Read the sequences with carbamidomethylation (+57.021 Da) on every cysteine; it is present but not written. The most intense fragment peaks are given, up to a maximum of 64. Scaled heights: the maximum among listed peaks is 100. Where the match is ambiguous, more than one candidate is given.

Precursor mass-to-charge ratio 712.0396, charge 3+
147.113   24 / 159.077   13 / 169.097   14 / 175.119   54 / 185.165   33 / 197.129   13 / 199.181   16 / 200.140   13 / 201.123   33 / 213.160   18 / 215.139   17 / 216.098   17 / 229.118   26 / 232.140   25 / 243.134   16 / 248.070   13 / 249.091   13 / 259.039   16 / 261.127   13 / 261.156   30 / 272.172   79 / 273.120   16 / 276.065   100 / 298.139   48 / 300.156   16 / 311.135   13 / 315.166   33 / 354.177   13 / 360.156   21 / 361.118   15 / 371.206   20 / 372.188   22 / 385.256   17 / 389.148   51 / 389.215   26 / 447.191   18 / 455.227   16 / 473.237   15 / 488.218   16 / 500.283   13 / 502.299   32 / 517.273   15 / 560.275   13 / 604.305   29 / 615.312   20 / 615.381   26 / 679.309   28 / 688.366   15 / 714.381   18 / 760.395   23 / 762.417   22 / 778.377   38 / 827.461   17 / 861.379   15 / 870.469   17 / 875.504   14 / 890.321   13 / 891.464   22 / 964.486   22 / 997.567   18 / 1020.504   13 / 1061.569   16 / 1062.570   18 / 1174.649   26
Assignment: DCLVTGNTVIDALM[Oxidation]IIQNK (prob. 99%)
Modified residues: oxidation on M14
Elemental formula: C90H156N24O31S2
Calculated mass: 2133.0810 Da
Precursor error: +7.5 ppm
Intensity explained: 39%
Backbone bonds with an ion: 13 of 18
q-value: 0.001
Source protein: UDP-N-acetylglucosamine 2-epimerase (non-hydrolyzing) (COPRO5265_0718, B5Y8G9)
Residues: 168-186
Taxon: Coprothermobacter proteolyticus
Precursor neutral mass: 2133.097 Da
Order taken from the database: D1-C2, T5-T8, D11-A12
Fragment assignments:
147.113   24 <y1+> / 159.077   13 <none> / 169.097   14 <none> / 175.119   54 <none> / 185.165   33 <none> / 197.129   13 <none> / 199.181   16 <none> / 200.140   13 <none> / 201.123   33 <none> / 213.160   18 <none> / 215.139   17 <none> / 216.098   17 <none> / 229.118   26 <none> / 232.140   25 <none> / 243.134   16 <none> / 248.070   13 <a2+> / 249.091   13 <none> / 259.039   16 <none> / 261.127   13 <none> / 261.156   30 <y2+> / 272.172   79 <none> / 273.120   16 <int. TGN> / 276.065   100 <b2+> / 298.139   48 <none> / 300.156   16 <int. IDA> / 311.135   13 <none> / 315.166   33 <int. NTV> / 354.177   13 <none> / 360.156   21 <none> / 361.118   15 <none> / 371.206   20 <y3-H2O+> / 372.188   22 <y3-NH3+> / 385.256   17 <none> / 389.148   51 <b3+> / 389.215   26 <y3+> / 447.191   18 <int. DALM[Oxidation]> / 455.227   16 <none> / 473.237   15 <none> / 488.218   16 <b4+> / 500.283   13 <none> / 502.299   32 <y4+> / 517.273   15 <none> / 560.275   13 <none> / 604.305   29 <none> / 615.312   20 <none> / 615.381   26 <y5+> / 679.309   28 <none> / 688.366   15 <none> / 714.381   18 <none> / 760.395   23 <none> / 762.417   22 <y6+> / 778.377   38 <none> / 827.461   17 <none> / 861.379   15 <b8+> / 870.469   17 <none> / 875.504   14 <y7+> / 890.321   13 <none> / 891.464   22 <none> / 964.486   22 <none> / 997.567   18 <y9-CH4SO+> / 1020.504   13 <none> / 1061.569   16 <y9+> / 1062.570   18 <y9+ isotope> / 1174.649   26 <y10+>

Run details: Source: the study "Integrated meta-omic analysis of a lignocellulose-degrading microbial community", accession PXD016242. Recorded for this sample: organism: SEM1b microbial consortium (Ruminiclostridium thermocellum, Coprothermobacter proteolyticus, Methanothermobacter thermautotrophicus and others); material: cells from culture; medium: spruce cellulose medium; time: 23 h. Enzymatic digestion was performed using trypsin. Measured on Q Exactive (HCD).